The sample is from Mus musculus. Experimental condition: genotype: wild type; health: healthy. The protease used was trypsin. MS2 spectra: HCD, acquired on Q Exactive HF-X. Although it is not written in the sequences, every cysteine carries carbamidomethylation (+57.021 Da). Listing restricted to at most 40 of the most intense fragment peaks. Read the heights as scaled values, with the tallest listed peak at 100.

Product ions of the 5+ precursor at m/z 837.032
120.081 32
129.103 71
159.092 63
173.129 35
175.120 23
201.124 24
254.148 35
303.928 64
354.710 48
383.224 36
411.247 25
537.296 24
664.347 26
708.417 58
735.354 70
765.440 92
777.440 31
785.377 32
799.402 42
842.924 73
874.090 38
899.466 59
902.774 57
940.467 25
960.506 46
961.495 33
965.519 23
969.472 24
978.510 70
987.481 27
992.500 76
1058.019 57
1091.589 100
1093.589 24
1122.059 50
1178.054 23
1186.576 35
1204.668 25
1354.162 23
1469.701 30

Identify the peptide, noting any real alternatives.
1. KYSVWIGGSILASLSTFQQMWISKPEYDEAGPSIVHR 0.99

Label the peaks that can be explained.
175.12 -> y1 +R | 411.25 -> y3 +VH | 708.42 -> y6 +PSI | 354.71 -> y6++ | 765.44 -> y7 +G | 383.22 -> y7++ | 965.52 -> y9 +EA | 1469.70 -> y13 | 735.35 -> y13++ | 799.40 -> y14++ +K | 842.92 -> y15++ +S | 899.47 -> y16++ +I | 992.50 -> y17++ +W | 1058.02 -> y18++ +M | 1122.06 -> y19++ +Q | 902.77 -> y23+++ | 940.47 -> y24+++ +L | 969.47 -> y25+++ +S | 664.35 -> b5 | 777.44 -> b6 +I | 978.51 -> b9 +GGS | 1091.59 -> b10 +I | 1204.67 -> b11 +L | 960.51 -> b9-H2O | 961.50 -> b9-NH3 | 537.30 -> b10-H2O++ | 173.13 -> internal SI-CO | 201.12 -> internal SI | 120.08 -> immonium F | 159.09 -> immonium W